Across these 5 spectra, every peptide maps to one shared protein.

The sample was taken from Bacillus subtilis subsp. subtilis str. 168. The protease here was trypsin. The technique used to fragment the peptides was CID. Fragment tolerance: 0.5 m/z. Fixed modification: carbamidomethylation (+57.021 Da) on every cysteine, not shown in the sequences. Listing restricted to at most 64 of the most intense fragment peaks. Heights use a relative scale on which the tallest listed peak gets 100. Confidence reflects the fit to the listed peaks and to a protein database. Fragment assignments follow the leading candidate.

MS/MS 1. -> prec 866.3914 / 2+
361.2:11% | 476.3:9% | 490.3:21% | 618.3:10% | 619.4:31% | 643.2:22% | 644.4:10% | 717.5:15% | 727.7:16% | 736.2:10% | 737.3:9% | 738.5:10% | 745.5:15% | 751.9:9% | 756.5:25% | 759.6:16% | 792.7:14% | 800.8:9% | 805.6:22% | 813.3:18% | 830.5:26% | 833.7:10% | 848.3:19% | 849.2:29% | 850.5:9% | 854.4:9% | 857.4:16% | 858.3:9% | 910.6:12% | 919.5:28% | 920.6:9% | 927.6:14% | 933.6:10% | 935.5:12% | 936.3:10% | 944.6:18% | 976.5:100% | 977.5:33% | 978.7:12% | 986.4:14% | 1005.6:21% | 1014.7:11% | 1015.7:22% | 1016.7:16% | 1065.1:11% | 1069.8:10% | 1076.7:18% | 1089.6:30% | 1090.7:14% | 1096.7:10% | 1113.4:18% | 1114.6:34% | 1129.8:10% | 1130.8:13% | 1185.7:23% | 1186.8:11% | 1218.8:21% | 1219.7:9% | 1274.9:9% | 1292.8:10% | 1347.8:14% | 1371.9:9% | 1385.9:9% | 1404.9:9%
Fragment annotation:
y7: 976.5
y7 M+1: 977.5
y4: 619.4
y8: 1089.6
y6: 919.5
b7: 756.5
y5: 805.6
b6: 643.2
y9: 1218.8
y3: 490.3
b10: 1113.4
precursor-H2O++: 857.4
y12++: 745.5
y8 M+1: 1090.7
b9: 927.6
y10: 1347.8
b9-NH3: 910.6
y2: 361.2
b7-H2O: 738.5
b6 M+1: 644.4
b10-NH3: 1096.7
y6 M+1: 920.6
b12: 1371.9
y9 M+1: 1219.7
Interpretation: LEAAEELGNWEEWR, 99%

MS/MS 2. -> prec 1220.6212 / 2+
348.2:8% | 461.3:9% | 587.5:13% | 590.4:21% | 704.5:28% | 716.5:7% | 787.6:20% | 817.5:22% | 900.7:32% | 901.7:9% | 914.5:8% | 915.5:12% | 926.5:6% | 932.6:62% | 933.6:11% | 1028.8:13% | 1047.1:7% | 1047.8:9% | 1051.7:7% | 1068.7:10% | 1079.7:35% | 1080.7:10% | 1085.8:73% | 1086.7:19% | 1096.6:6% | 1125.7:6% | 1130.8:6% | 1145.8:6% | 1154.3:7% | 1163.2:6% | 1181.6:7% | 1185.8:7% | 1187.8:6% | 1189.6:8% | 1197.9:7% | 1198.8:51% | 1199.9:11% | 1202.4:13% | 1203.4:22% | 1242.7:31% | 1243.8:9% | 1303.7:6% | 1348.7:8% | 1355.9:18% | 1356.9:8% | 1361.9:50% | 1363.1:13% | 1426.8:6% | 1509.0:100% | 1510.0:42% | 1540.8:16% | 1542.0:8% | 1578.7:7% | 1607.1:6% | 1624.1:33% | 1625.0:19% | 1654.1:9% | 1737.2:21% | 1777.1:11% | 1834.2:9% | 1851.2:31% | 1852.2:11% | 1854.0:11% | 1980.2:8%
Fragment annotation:
y13: 1509.0
y10: 1085.8
b8: 932.6
y11: 1198.8
y12: 1361.9
y13 M+1: 1510.0
b9: 1079.7
y14: 1624.1
y8: 900.7
b10: 1242.7
y16: 1851.2
b6: 704.5
b7: 817.5
y15: 1737.2
b5: 590.4
y7: 787.6
y10 M+1: 1086.7
y14 M+1: 1625.0
b11: 1355.9
b13: 1540.8
y9: 1028.8
y12 M+1: 1363.1
y5: 587.5
b8-NH3: 915.5
y11 M+1: 1199.9
b16: 1854.0
y16 M+1: 1852.2
b8 M+1: 933.6
b9 M+1: 1080.7
y10-NH3: 1068.7
y16-NH3: 1834.2
b4: 461.3
b14: 1654.1
b10 M+1: 1243.8
y8 M+1: 901.7
b8-H2O: 914.5
y17: 1980.2
b3: 348.2
b11 M+1: 1356.9
y6: 716.5
y18++: 1047.1
a9: 1051.7
y19++: 1096.6
Interpretation: [-17.0265]-QHVLENLDFYLGQLAENVAKR, 99%

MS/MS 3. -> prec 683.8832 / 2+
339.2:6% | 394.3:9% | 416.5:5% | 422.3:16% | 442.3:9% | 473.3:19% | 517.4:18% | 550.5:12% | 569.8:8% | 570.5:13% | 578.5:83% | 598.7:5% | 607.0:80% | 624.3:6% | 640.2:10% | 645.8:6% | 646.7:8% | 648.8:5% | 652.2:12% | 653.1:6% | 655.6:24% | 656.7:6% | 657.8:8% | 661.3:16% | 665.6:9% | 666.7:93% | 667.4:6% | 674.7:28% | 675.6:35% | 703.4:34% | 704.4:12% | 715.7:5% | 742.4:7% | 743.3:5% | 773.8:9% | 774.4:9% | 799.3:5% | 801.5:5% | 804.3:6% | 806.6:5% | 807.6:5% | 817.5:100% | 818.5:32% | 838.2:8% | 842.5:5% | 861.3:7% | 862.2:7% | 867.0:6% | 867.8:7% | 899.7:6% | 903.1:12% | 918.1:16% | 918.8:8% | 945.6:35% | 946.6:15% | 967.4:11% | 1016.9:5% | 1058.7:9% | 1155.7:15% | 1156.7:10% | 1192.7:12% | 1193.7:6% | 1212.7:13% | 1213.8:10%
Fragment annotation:
y6: 817.5
y9++: 578.5
y10++: 607.0
y7: 945.6
y5: 703.4
y6 M+1: 818.5
precursor-H2O++: 674.7
y11++: 655.6
y7++: 473.3
y4: 517.4
b5: 422.3
y9: 1155.7
y7 M+1: 946.6
y10: 1212.7
b6: 550.5
b11: 1192.7
y5 M+1: 704.4
y10 M+1: 1213.8
y9 M+1: 1156.7
a5: 394.3
y8: 1058.7
b11 M+1: 1193.7
Interpretation: GPGPLKNWTQIR, 99%

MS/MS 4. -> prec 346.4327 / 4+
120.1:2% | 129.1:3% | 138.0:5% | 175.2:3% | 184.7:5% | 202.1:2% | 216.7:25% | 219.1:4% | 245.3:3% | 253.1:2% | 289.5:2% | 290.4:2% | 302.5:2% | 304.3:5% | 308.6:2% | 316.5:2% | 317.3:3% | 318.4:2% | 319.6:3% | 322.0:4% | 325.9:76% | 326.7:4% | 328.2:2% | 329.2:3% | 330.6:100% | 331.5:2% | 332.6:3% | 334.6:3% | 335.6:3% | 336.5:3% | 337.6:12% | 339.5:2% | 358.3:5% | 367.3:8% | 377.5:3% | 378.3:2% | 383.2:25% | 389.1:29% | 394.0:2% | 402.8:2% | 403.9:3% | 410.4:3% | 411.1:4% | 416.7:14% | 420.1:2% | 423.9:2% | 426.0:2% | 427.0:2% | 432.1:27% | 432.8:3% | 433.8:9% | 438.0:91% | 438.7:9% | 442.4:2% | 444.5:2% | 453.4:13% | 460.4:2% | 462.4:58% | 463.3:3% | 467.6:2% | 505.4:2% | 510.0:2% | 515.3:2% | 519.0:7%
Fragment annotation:
y11+++: 438.0
y5++: 325.9
y8++: 462.4
y10+++: 389.1
y3 or y11-H2O+++: 432.1
y6++: 383.2
y3++: 216.7
y8-H2O++: 453.4
y7++: 433.8
y2: 304.3
b2: 219.1
y1: 175.2
Interpretation: AM[+15.9949]KIGTDAFKER, 99%

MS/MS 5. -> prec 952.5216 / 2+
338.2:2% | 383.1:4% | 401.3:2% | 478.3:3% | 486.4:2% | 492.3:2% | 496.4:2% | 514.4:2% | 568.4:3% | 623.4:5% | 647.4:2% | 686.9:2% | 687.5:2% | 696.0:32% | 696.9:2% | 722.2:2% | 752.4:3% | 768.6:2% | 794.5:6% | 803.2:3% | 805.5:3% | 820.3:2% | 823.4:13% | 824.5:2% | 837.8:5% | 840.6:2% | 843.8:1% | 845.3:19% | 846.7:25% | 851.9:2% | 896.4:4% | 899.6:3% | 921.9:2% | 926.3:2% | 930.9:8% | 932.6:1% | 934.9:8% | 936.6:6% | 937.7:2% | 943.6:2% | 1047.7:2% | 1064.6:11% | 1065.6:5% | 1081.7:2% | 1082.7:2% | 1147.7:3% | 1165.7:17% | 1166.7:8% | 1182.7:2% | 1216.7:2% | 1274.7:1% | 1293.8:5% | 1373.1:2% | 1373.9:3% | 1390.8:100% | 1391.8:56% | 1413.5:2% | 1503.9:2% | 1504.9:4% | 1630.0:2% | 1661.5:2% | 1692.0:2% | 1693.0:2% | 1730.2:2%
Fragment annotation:
y12: 1390.8
y12 M+1: 1391.8
y12++: 696.0
y15++: 846.7
y10: 1165.7
y7: 823.4
y9: 1064.6
y10 M+1: 1166.7
y8: 936.6
y5: 623.4
y9 M+1: 1065.6
y11: 1293.8
y14++: 803.2
y13++: 752.4
y7-H2O: 805.5
y10-H2O: 1147.7
y12-NH3: 1373.9
y7 M+1: 824.5
y13: 1503.9
b10: 1081.7
y4: 492.3
b5-H2O: 496.4
b8: 840.6
b5: 514.4
y8 M+1: 937.7
b10 M+1: 1082.7
b4: 401.3
b11: 1182.7
Interpretation: LVSTLPKTQITVMGMER, 99%

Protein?
Lactate utilization protein B (lutB, O07021).

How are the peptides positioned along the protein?
AMKIGTDAFKER (2-13), LEAAEELGNWEEWR (39-52), QHVLENLDFYLGQLAENVAKR (60-80), LVSTLPKTQITVMGMER (228-244), GPGPLKNWTQIR (441-452).

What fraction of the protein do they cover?
The protein has 479 residues and they cover 76 of them (16%).